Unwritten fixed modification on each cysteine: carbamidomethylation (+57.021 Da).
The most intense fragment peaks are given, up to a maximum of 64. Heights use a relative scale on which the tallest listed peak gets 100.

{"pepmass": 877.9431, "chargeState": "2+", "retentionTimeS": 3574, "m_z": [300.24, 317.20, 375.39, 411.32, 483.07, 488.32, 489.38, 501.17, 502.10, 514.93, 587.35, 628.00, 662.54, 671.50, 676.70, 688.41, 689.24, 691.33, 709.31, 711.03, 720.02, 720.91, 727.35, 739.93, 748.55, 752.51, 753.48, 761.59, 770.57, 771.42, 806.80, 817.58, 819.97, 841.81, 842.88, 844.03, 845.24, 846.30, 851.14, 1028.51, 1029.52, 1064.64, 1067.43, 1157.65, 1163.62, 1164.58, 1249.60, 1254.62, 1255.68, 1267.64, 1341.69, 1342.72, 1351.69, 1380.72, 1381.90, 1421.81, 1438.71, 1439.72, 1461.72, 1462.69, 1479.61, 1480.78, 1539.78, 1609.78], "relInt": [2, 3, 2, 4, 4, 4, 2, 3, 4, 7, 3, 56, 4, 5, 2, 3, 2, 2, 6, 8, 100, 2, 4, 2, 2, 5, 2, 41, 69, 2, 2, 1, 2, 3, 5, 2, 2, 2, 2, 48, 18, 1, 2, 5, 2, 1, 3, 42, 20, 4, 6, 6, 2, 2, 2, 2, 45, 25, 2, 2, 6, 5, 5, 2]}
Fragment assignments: 317.20 b_3+; 483.07 b_5-H2O+; 488.32 y_4+; 501.17 b_5+; 514.93 y_9++; 587.35 y_5+; 628.00 y_11++; 688.41 y_6+; 689.24 y_6+ isotope; 709.31 b_7-H2O+; 711.03 y_13-H2O++; 720.02 y_13++; 727.35 b_7+; 761.59 y_14-H2O++; 770.57 y_14++; 1028.51 y_9+; 1029.52 y_9+ isotope; 1067.43 b_10+; 1157.65 y_10+; 1249.60 b_12-H2O+; 1254.62 y_11+; 1255.68 y_11+ isotope; 1267.64 b_12+; 1341.69 y_12+; 1342.72 y_12+ isotope; 1380.72 b_13+; 1381.90 b_13+ isotope; 1438.71 y_13+; 1439.72 y_13+ isotope; 1461.72 b_14-H2O+; 1479.61 b_14+; 1480.78 b_14+ isotope; 1539.78 y_14+
ID: SQTPSPEPNETVLVEK
Estimated confidence: very high, 99%
Other contenders: none close
Modifications: none
Molecular formula: C75H123N19O29
Calculated mass: 1753.8734 Da
Precursor mass error: -1.0 ppm
Explained intensity: 89%
Backbone bonds with an ion: 11 of 15
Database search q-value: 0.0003
Observed mass: 1753.872 Da
Stretches of unproven order: S1-Q2, P8-E10, E15-K16

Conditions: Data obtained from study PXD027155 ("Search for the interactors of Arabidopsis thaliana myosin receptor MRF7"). The sample originates from Arabidopsis thaliana. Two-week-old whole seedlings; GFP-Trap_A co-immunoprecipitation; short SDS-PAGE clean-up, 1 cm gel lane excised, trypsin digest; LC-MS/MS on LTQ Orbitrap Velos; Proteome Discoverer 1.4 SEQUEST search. Experimental condition: strain: Col-0; material: whole seedlings; genotype: overexpression of GFP-MRF7; treatment: GFP-Trap pull-down; time: 2 weeks; medium: half-strength MS agar; extract: GFP-Trap co-immunoprecipitate, in-gel trypsin digest. Digestion enzyme: trypsin. How were the spectra acquired? On LTQ Orbitrap Velos, using CID. Fragment m/z values are accurate only to about 0.5.